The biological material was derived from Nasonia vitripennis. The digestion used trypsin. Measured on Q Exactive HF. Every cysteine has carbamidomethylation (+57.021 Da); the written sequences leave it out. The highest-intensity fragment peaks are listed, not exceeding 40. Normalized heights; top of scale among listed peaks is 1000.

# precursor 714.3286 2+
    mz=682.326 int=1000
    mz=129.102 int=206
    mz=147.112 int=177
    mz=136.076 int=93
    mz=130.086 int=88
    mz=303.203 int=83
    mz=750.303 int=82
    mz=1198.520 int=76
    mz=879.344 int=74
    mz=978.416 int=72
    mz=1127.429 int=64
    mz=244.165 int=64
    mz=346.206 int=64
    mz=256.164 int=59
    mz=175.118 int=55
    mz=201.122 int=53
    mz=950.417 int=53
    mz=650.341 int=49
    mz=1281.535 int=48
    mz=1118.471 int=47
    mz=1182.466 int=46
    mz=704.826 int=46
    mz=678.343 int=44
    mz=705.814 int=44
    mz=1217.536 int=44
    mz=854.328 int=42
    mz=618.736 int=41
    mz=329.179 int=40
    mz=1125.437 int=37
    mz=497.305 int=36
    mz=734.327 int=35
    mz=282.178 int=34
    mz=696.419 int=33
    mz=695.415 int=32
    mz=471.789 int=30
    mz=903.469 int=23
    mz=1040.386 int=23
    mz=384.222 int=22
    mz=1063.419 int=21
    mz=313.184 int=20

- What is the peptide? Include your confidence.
  YGREEDEVM(+15.99)GVK
Reliability: 99%

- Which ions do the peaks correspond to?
  y1-H2O 129.10, y1-NH3 130.09, imm Y 136.08, y1 147.11, y3 303.20, y6 678.34, prec-CH4SO^2+ 682.33, prec-NH3^2+ 705.81, b6 750.30, b7 879.34, a8 950.42, b8 978.42, b10-CH4SO 1118.47, b9 1125.44, b10 1182.47, b11-CH4SO 1217.54, b11 1281.54